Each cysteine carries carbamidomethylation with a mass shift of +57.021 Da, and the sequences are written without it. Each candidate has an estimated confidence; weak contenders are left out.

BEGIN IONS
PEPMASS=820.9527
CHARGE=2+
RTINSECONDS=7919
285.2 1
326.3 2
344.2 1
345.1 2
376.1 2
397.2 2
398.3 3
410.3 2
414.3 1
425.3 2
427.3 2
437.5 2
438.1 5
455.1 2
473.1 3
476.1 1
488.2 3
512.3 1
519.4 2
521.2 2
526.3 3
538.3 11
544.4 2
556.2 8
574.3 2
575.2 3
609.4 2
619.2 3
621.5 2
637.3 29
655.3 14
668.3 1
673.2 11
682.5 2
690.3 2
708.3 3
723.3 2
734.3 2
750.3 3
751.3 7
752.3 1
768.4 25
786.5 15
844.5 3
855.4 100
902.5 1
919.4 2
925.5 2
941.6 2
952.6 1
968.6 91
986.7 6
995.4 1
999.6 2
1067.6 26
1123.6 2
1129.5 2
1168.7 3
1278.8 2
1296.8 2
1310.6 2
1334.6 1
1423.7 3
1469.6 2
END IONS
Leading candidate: ETNQTVLPEVQALAK
Reliability: almost certain
Theoretical neutral mass: 1639.8781 Da
Cleavages seen: 7 of 14
Labelled peaks: b4-H2O 455.1, b4 473.1, b5-H2O 556.2, b6-H2O 655.3, b6 673.2, b7-H2O 768.4, b7 786.5, y8 855.4, y9 968.6, y10 1067.6, y11 1168.7, y12-H2O 1278.8, y12 1296.8, b12 1310.6, b13 1423.7

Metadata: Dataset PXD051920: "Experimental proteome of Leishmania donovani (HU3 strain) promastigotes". The sample was prepared from Leishmania donovani. Mid-log promastigotes lysed in SDS/urea buffer; S-Trap trypsin digestion or short-run SDS-PAGE in-gel digestion with trypsin or chymotrypsin; C18 desalting; nanoLC (180 min gradient, C18) on LTQ-Orbitrap Velos Pro, top-20 DDA with dynamic exclusion. Recorded for this sample: strain: HU3; material: promastigote cells; time: mid-logarithmic growth phase; medium: RPMI with 10% fetal bovine serum and hemin. Protease used: trypsin. The spectra were recorded on LTQ Orbitrap Velos. Fragment m/z values are accurate only to about 0.5.